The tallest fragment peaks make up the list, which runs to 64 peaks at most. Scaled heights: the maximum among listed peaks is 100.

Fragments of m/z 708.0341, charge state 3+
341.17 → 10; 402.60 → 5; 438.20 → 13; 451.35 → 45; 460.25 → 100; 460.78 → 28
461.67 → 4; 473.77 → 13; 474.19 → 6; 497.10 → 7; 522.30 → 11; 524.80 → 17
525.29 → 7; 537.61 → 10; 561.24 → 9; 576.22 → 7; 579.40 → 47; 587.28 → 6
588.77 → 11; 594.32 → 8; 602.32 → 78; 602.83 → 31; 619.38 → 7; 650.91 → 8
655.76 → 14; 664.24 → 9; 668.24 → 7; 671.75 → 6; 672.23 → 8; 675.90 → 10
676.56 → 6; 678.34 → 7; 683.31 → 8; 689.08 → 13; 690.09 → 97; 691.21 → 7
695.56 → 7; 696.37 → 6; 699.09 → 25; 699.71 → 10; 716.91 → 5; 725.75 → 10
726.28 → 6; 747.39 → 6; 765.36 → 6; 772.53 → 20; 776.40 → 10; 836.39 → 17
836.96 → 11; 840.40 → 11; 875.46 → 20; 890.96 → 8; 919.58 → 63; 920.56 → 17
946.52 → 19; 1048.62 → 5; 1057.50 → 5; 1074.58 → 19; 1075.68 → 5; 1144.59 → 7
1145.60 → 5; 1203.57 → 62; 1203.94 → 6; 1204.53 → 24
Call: [+304.2071]-DTPEGAAQEPGGEGAK[+304.2071]
Assignment confidence: 99%
Mods: a TMTpro tag on the N-terminus and a TMTpro tag on K16
Calculated mass: 2121.0835 Da
Explained intensity: 58%
Taxon: Streptomyces formicae
Measured neutral mass: 2121.080 Da
Order not shown by the fragments: D1-E4, G5-A6, P10-G11, G12-E13
Annotation:
b6^2+: 438.20
y1: 451.35
y7^2+: 460.25
b7^2+: 473.77
y2: 522.30
y8^2+: 524.80
y3: 579.40
y9^2+: 588.77
b9^2+: 602.32
b12-18^2+: 699.09
b4: 747.39
y5: 765.36
b13^2+: 772.53
a5: 776.40
b15^2+: 836.39
b6: 875.46
y7: 919.58
y7 13C: 920.56
b7: 946.52
y8: 1048.62
b8-17: 1057.50
b8: 1074.58
b8 13C: 1075.68
b9: 1203.57

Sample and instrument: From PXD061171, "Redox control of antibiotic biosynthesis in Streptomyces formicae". The sample was obtained from Streptomyces formicae. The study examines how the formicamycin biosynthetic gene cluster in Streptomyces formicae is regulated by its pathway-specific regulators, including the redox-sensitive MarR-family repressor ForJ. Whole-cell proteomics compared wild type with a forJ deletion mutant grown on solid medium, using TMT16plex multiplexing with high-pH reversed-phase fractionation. Recorded for this sample: material: whole-cell biomass; medium: SFM agar; time: 5 days growth. The protein sample was treated with trypsin for digestion. Acquisition details: instrument Orbitrap Eclipse, fragmentation CID. Expect fragment mass errors of up to 0.5 m/z.